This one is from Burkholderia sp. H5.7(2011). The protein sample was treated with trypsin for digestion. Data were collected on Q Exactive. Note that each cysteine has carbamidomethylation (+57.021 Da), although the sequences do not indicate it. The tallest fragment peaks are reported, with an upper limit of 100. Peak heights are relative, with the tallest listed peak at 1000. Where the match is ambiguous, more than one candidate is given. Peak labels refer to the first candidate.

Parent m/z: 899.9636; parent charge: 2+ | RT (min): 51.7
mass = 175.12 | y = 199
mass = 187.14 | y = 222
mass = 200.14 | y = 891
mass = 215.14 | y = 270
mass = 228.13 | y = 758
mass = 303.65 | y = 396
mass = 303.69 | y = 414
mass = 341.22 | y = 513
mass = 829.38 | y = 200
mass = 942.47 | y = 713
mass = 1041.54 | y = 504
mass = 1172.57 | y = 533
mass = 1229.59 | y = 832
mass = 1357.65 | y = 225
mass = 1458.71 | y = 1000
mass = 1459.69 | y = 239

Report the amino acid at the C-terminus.
The residue is arginine (R).

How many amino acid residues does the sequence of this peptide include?
The peptide has 15 residues.

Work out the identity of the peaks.
ion	m/z
y1 +R	175.12
y6	829.38
y7 +L	942.47
y8 +V	1041.54
y9 +M	1172.57
y10 +G	1229.59
y11 +Q	1357.65
y12 +T	1458.71
b2 +NL	228.13
b3 +L	341.22
a2	200.14
LT-CO internal	187.14
LT internal	215.14

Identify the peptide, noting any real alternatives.
  NLLTQGMVLNETFYR (prob. 99%)

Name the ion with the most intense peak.
Identity of m/z 1458.71: y12 - the last 12 residues (TQGMVLNETFYR), charge 1+.

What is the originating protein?
Leucine--tRNA ligase (leuS, A0ABN5CYG0, Burkholderia cepacia), residues 566 to 580; it is shared, with other genes numbering 1.